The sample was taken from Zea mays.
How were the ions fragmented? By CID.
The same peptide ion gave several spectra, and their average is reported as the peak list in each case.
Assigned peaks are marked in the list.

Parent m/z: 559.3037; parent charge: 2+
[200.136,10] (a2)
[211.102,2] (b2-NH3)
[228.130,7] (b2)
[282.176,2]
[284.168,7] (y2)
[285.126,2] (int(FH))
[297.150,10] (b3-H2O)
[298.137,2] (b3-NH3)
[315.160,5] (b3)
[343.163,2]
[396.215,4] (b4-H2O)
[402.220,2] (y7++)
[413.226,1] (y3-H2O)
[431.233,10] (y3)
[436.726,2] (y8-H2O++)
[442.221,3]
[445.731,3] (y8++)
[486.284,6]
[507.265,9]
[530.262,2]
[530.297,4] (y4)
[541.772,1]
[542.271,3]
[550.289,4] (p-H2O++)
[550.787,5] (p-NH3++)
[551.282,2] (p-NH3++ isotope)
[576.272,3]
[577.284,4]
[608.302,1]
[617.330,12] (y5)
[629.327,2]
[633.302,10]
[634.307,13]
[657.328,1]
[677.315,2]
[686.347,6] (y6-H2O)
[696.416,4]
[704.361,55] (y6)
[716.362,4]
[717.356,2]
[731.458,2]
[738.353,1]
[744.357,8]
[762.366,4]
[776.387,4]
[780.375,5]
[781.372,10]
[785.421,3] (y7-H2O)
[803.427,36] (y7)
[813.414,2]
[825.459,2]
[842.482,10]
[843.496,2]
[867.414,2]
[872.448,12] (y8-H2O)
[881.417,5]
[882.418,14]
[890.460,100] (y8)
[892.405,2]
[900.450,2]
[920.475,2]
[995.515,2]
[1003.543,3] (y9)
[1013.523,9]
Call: NLSVSSVFHK (very high)
Mods: none | Theoretical neutral mass: 1116.5928 Da | Order not shown by the fragments: H9-K10